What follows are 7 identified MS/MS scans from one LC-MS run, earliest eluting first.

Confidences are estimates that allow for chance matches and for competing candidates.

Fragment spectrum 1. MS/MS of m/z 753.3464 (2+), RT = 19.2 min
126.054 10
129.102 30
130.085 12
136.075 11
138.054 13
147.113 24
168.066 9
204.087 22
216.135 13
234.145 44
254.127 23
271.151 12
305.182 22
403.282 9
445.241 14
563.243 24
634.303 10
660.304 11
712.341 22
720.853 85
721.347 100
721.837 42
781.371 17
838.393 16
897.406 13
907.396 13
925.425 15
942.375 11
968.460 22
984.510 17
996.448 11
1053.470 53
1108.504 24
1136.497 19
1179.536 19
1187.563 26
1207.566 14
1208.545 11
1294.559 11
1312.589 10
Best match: NRYEAFGSAGM[Oxidation]ASK as its M+1 isotope (99%)
Chemical formula: C63H97N19O22S
Explained intensity: 44%
Measured neutral mass: 1504.678 Da (M+1 peak)
Peaks accounted for: 129.102 is y(1)-H2O, 130.085 is y(1)-NH3, 136.075 is imm Y, 147.113 is y(1), 216.135 is y(2)-H2O, 234.145 is y(2), 254.127 is b(2)-NH3, 271.151 is b(2), 305.182 is y(3), 445.241 is y(5)-CH4SO, 563.243 is y(6)-NH3, 634.303 is b(5), 781.371 is b(6), 838.393 is b(7), 907.396 is b(8)-H2O, 925.425 is b(8), 968.460 is a(9), 996.448 is b(9), 1053.470 is b(10)

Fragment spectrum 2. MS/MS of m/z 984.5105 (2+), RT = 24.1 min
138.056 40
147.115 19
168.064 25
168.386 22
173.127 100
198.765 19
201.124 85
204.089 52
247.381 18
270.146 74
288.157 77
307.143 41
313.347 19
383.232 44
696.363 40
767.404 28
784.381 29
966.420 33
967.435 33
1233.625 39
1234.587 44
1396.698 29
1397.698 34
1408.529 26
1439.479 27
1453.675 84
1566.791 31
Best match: TVSIIGYGSQGHAHANNLK as its M+1 isotope (90%)
Chemical formula: C85H135N27O27
Explained intensity: 58%
Measured neutral mass: 1967.006 Da (M+1 peak)
Peaks accounted for: 147.115 is y(1), 173.127 is a(2), 201.124 is b(2), 270.146 is b(3)-H2O, 288.157 is b(3), 383.232 is b(4)-H2O, 767.404 is y(7), 1233.625 is y(12), 1396.698 is y(13), 1397.698 is y(13) 13C, 1453.675 is y(14), 1566.791 is y(15)

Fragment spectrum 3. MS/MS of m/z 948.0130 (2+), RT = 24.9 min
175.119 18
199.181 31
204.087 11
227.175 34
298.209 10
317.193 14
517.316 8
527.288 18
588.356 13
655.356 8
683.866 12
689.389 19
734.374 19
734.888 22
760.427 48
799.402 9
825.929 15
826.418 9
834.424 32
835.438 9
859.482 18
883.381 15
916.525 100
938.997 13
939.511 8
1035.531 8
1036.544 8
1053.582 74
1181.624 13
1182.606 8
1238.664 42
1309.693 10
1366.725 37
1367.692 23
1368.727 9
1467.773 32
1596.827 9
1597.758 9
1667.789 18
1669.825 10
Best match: IIAETGAGQHGVATATVAAR as its M+1 isotope (99%)
Chemical formula: C80H136N26O27
Explained intensity: 81%
Measured neutral mass: 1894.011 Da (M+1 peak)
Peaks accounted for: 175.119 is y(1), 199.181 is a(2), 227.175 is b(2), 298.209 is b(3), 317.193 is y(3), 517.316 is y(5), 527.288 is y(11)++, 588.356 is y(6), 655.356 is y(14)++, 683.866 is y(15)++, 689.389 is y(7), 734.374 is y(16)++, 760.427 is y(8), 825.929 is y(18)-NH3++, 834.424 is y(18)++, 859.482 is y(9), 916.525 is y(10), 938.997 is precursor-NH3++, 1035.531 is b(11), 1036.544 is y(11)-NH3, 1053.582 is y(11), 1181.624 is y(12), 1238.664 is y(13), 1309.693 is y(14), 1366.725 is y(15), 1467.773 is y(16), 1596.827 is y(17)

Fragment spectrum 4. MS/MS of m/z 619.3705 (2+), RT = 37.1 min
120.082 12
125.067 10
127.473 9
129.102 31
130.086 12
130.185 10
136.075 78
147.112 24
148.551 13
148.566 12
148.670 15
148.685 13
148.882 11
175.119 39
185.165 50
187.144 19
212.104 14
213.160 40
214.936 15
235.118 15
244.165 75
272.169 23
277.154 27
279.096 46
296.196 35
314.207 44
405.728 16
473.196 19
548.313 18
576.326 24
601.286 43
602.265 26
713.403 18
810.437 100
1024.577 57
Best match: VITLPHLGASTK as its M+1 isotope (99%)
Chemical formula: C56H97N15O16
Explained intensity: 46%
Measured neutral mass: 1236.726 Da (M+1 peak)
Peaks accounted for: 129.102 is y(1)-H2O, 130.086 is y(1)-NH3, 147.112 is y(1), 185.165 is a(2), 213.160 is b(2), 235.118 is int(PH), 296.196 is b(3)-H2O, 314.207 is b(3), 405.728 is y(8)++, 576.326 is y(6), 713.403 is y(7), 810.437 is y(8), 1024.577 is y(10)

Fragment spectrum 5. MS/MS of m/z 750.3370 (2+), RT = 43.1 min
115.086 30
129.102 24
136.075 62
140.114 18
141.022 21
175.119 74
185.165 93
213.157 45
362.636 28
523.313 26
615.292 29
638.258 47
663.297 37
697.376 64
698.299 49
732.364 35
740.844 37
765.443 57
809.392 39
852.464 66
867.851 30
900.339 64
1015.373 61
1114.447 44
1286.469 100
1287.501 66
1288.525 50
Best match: LVGDVDFDSC[Carbamidomethyl]SER as its M+1 isotope (90%)
Chemical formula: C61H95N17O25S
Explained intensity: 33%
Measured neutral mass: 1498.659 Da (M+1 peak)
Peaks accounted for: 175.119 is y(1), 185.165 is a(2), 213.157 is b(2), 638.258 is y(5), 900.339 is y(7), 1015.373 is y(8), 1114.447 is y(9)

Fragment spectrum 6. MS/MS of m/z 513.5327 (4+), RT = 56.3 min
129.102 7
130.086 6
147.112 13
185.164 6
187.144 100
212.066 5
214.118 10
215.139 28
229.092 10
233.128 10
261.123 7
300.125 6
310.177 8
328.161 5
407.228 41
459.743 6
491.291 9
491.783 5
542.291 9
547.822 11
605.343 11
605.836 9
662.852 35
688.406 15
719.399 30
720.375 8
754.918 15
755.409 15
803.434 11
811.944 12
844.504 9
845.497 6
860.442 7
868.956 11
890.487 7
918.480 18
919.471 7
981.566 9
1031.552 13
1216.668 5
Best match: TLVNNALDDLHRPALPYK as its M+1 isotope (99%)
Chemical formula: C92H148N26O27
Explained intensity: 82%
Measured neutral mass: 2050.102 Da (M+1 peak)
Peaks accounted for: 129.102 is y(1)-H2O, 130.086 is y(1)-NH3, 147.112 is y(1), 187.144 is a(2), 214.118 is int(VN), 215.139 is b(2), 229.092 is int(NN), 233.128 is int(PY-CO), 261.123 is int(PY), 310.177 is y(2), 328.161 is int(VNN), 407.228 is y(3), 491.291 is y(8)++, 542.291 is b(5), 547.822 is y(9)++, 605.343 is y(10)++, 662.852 is y(11)++, 688.406 is y(6), 719.399 is y(12)++, 754.918 is y(13)++, 803.434 is y(14)-NH3++, 811.944 is y(14)++, 844.504 is y(7), 860.442 is y(15)-NH3++, 868.956 is y(15)++, 918.480 is y(16)++, 981.566 is y(8)

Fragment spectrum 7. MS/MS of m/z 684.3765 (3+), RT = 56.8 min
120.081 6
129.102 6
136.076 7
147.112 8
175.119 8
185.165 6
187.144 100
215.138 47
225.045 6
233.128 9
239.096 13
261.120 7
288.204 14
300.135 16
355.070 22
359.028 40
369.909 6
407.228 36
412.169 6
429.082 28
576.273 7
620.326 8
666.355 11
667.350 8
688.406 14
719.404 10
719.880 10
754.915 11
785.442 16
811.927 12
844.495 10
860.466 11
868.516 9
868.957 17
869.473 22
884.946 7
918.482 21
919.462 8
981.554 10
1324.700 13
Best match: TLVNNALDDLHRPALPYK as its M+1 isotope (99%)
Chemical formula: C92H148N26O27
Explained intensity: 51%
Measured neutral mass: 2050.108 Da (M+1 peak)
Peaks accounted for: 129.102 is y(1)-H2O, 136.076 is imm Y, 147.112 is y(1), 187.144 is a(2), 215.138 is b(2), 407.228 is y(3), 688.406 is y(6), 719.404 is y(12)++, 754.915 is y(13)++, 811.927 is y(14)++, 844.495 is y(7), 868.957 is y(15)++, 918.482 is y(16)++, 981.554 is y(8), 1324.700 is y(11)

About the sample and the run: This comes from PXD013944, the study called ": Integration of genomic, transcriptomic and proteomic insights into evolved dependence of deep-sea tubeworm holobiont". Metaproteomic profiling of the symbiont-bearing trophosome of a methane-seep tubeworm, integrated with symbiont genome and holobiont transcriptome data, to study host-symbiont interdependence. Trophosome tissue from three individuals served as replicates; there are no experimental treatment groups. Sample conditions: organism: Paraescarpia echinospica with endosymbiont; material: trophosome; setting: deep-sea cold seep. The proteins had been digested by trypsin. Mass spectrometer used: LTQ Orbitrap.